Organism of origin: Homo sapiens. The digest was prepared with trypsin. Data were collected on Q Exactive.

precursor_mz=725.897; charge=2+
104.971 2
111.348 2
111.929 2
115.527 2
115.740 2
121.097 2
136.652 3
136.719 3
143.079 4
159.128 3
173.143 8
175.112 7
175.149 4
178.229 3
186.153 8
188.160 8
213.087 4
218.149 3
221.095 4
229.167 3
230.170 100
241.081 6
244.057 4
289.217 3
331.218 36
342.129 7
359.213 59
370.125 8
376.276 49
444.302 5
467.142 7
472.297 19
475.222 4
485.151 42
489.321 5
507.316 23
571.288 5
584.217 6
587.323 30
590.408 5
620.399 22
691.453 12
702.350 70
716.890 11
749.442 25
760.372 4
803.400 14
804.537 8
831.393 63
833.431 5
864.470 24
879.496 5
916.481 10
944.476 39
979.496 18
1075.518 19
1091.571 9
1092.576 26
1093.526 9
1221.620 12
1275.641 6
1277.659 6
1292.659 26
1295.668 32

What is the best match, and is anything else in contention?
(tmt)-ELDDELMK(tmt)
Certainty: 99%

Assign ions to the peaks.
230.170 is whole tag | 331.218 is a1 | 359.213 is b1 | 376.276 is y1 | 444.302 is a2 | 472.297 is b2 | 507.316 is y2 | 587.323 is b3 | 620.399 is y3 | 702.350 is b4 | 716.890 is precursor-H2O^2 | 749.442 is y4 | 803.400 is a5 | 831.393 is b5 | 864.470 is y5 | 916.481 is a6 | 944.476 is b6 | 979.496 is y6 | 1075.518 is b7 | 1092.576 is y7

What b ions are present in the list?
b1, b2, b3, b4, b5, b6 and b7.

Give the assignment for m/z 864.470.
m/z 864.470 is assigned as y5, that is, the last 5 residues (DELMK), charge 1+.

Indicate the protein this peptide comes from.
Ketimine reductase mu-crystallin (CRYM, Q14894), residues 235 to 242.